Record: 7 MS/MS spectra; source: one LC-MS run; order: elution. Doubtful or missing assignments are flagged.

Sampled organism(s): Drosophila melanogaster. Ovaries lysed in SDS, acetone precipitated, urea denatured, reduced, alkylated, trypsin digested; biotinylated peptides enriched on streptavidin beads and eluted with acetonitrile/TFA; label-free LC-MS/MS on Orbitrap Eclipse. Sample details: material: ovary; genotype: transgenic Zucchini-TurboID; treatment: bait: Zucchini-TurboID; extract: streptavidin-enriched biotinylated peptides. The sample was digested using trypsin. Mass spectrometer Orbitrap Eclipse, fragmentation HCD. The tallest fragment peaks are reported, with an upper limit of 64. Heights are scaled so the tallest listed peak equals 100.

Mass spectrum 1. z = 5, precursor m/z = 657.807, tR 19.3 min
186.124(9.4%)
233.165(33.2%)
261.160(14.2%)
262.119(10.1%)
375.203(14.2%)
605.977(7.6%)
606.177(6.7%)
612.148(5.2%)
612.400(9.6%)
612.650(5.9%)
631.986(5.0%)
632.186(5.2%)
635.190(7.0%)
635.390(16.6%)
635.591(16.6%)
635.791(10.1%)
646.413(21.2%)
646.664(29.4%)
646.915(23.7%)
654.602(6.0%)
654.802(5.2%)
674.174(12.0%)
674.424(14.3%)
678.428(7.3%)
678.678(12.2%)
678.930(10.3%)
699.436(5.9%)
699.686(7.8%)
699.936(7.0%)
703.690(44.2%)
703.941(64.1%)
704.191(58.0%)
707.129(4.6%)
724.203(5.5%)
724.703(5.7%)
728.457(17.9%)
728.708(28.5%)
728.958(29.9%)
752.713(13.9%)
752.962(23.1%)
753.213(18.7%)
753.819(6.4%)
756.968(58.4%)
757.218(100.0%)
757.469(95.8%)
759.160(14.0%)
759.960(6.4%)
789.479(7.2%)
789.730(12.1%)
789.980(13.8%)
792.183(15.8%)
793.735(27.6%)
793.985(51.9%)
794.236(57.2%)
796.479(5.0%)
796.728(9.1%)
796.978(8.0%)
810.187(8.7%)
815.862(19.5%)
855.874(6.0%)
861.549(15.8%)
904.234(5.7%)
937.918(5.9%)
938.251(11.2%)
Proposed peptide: no confident match
Measured neutral mass: 3283.999 Da

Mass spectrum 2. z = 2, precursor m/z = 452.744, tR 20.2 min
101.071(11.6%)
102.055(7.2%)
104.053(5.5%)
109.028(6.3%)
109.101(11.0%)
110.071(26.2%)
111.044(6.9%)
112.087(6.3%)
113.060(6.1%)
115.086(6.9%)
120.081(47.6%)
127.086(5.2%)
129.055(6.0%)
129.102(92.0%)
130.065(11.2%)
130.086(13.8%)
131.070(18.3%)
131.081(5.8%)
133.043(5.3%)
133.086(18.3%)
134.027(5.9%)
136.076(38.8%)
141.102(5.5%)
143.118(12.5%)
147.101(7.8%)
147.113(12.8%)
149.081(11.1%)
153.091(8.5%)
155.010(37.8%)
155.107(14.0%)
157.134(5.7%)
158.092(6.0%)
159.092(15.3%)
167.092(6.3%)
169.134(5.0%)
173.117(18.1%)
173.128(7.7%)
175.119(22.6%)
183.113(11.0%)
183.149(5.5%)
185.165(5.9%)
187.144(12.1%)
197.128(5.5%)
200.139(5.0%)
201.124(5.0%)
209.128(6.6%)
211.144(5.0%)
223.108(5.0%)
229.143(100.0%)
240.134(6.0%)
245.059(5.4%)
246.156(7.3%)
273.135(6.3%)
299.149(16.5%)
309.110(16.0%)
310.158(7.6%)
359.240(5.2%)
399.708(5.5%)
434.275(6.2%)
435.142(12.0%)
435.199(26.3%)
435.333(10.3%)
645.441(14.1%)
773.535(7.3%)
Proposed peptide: no reliable match
Measured neutral mass: 903.473 Da

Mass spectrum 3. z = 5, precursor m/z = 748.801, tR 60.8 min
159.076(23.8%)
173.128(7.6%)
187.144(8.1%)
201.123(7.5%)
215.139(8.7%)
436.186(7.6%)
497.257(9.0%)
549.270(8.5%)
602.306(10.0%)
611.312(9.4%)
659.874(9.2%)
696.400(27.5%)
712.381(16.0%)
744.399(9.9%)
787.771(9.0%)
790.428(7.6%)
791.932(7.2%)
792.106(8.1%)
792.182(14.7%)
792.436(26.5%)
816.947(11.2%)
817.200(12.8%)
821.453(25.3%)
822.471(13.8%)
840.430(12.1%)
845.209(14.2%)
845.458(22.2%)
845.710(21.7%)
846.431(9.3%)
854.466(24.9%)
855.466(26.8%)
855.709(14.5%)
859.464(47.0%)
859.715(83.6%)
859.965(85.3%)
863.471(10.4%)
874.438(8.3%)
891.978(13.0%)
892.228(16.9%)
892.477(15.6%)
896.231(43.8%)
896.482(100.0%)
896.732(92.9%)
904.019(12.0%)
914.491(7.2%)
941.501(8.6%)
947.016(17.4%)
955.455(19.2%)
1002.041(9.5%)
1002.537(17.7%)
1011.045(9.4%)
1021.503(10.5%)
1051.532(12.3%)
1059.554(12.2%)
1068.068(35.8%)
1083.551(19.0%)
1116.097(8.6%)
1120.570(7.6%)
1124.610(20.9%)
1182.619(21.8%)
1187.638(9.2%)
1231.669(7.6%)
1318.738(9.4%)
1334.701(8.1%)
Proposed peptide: no peptide assigned
Measured neutral mass: 3738.969 Da

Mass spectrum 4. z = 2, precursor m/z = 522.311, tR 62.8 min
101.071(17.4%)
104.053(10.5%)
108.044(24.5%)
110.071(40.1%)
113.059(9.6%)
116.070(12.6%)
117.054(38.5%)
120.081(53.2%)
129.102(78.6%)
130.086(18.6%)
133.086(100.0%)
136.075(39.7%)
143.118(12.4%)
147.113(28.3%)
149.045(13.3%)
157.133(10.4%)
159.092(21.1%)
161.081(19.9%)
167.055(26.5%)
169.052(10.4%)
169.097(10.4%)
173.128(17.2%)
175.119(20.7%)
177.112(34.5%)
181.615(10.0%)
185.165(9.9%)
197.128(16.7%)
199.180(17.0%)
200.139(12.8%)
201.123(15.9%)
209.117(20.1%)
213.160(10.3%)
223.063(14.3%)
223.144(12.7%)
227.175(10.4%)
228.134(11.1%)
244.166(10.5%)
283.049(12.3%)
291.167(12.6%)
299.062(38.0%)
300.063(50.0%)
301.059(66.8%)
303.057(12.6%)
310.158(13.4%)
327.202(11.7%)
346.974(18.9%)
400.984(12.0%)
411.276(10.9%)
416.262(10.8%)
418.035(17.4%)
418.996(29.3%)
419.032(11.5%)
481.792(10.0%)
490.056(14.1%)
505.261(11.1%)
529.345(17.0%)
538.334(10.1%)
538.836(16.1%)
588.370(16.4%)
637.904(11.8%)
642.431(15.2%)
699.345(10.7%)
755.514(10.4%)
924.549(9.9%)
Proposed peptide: not identified
Measured neutral mass: 1042.607 Da

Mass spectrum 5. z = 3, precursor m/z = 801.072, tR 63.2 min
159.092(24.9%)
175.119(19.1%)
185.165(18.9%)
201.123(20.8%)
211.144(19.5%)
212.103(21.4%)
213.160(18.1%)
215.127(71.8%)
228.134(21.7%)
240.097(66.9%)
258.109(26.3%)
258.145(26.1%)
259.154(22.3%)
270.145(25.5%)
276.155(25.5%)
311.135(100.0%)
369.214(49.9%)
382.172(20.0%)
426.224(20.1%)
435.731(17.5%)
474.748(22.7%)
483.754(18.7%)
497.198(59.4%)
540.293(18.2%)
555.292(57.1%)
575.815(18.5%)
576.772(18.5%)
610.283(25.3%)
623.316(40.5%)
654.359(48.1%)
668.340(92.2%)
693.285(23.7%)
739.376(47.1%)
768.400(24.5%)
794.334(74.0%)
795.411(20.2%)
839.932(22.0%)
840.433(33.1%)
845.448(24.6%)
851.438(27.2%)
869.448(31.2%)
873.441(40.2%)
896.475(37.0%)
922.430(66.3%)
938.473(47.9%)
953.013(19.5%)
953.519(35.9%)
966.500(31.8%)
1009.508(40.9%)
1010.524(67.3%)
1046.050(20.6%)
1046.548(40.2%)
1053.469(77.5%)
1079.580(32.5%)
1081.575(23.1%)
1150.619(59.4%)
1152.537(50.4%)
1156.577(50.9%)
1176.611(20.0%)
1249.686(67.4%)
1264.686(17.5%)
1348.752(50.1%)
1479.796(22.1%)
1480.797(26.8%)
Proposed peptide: unidentified
Measured neutral mass: 2400.194 Da

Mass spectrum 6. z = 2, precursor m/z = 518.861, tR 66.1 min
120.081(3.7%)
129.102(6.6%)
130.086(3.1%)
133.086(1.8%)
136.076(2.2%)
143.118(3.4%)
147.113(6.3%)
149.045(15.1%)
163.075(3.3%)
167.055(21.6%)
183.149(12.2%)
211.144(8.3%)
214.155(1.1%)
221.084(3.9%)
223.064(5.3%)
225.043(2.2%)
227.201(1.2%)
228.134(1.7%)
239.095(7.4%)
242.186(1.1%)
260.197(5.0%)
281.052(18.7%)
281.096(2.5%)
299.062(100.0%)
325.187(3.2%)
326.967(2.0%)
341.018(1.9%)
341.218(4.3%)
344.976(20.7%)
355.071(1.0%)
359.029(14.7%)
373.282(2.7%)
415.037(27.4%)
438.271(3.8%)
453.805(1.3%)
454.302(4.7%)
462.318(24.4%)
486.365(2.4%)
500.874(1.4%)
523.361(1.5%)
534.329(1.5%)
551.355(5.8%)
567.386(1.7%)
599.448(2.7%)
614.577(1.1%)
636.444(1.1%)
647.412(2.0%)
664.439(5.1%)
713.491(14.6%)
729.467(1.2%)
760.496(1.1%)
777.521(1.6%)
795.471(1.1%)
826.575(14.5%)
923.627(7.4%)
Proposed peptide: QLIVIPLLK, probability 75%
Measured neutral mass: 1035.707 Da
Marked peaks:
129.102,y1-H2O+
147.113,y1+
664.439,b6+
260.197,y2+
454.302,b4+
130.086,y1-NH3+
373.282,y3+
647.412,b6-NH3+
567.386,b5+
777.521,b7+
214.155,a2+
760.496,b7-NH3+
242.186,y2-H2O+
636.444,a6+

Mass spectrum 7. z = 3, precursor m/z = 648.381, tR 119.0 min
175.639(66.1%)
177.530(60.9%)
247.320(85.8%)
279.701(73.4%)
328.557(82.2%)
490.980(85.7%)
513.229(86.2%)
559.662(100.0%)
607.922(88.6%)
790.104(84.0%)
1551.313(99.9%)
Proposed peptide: none found
Measured neutral mass: 1942.121 Da